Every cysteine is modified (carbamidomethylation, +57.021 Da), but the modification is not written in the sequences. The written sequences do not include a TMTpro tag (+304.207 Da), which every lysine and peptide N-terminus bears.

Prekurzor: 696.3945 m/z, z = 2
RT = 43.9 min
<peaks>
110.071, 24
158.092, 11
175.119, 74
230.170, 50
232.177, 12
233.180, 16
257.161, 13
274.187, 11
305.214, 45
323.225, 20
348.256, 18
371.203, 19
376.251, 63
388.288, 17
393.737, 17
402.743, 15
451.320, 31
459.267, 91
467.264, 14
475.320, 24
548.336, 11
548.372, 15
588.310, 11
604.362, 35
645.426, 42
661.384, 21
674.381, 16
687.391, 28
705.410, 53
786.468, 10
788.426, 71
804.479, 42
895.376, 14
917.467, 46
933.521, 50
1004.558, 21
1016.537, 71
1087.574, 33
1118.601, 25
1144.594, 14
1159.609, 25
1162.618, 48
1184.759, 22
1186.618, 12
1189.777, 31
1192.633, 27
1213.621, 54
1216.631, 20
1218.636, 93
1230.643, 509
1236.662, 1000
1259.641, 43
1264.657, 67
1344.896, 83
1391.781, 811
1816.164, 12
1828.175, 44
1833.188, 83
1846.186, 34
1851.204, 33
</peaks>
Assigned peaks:
ion	m/z
y1-NH3	158.092
y1	175.119
y2-NH3	257.161
y2	274.187
whole tag	305.214
a1	348.256
y3-NH3	371.203
b1	376.251
y4	459.267
b2	475.320
y5	588.310
b3	604.362
b4	705.410
b5-H2O	786.468
y7	788.426
b5	804.479
y8	917.467
b6	933.521
b7	1004.558
y9	1016.537
b8	1118.601
parent	1391.781
Peptide matches: {"AVETVEANVR": "99%"}
Modified residues: only the fixed ones
Precursor mass error: +0.3 ppm
Measured neutral mass: 1390.774 Da

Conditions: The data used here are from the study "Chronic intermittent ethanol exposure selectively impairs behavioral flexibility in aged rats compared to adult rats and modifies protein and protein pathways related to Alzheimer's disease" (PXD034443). The sample is from Rattus norvegicus. Sample details: material: hippocampus; time: young adult (8 weeks old at start); tmt mix: ethanol gavage and water gavage rats; fraction: 13. The protein sample was treated with trypsin for digestion. Which instrument? Q Exactive HF.